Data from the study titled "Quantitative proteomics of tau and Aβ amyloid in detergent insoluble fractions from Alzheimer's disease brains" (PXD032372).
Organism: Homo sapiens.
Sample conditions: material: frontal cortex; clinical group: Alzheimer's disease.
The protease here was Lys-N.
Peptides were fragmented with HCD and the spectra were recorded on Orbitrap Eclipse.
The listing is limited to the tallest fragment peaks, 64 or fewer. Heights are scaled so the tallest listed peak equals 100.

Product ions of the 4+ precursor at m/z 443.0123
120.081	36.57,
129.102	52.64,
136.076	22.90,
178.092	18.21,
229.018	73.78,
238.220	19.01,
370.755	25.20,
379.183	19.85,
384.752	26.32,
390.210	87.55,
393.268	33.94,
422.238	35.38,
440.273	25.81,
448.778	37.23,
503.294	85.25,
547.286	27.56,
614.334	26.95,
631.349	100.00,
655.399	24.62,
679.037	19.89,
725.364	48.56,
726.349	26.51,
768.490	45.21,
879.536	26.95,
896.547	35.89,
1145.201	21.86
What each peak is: 384.752 (b7^2+), 390.210 (y3), 440.273 (b8-NH3^2+), 448.778 (b8^2+), 503.294 (y4), 614.334 (y5-NH3), 631.349 (y5), 768.490 (b7), 879.536 (b8-NH3), 896.547 (b8)
Candidate peptides: {"KVKLADIQIEQLNRT": "90%"}
Mods: none; Molecular formula: C77H137N23O24; Precursor error: -0.3 ppm; Bonds covered: 5 of 14; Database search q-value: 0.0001; Protein match: Prefoldin subunit 1 (PFDN1, O60925); Location: 26-40; Organism: Homo sapiens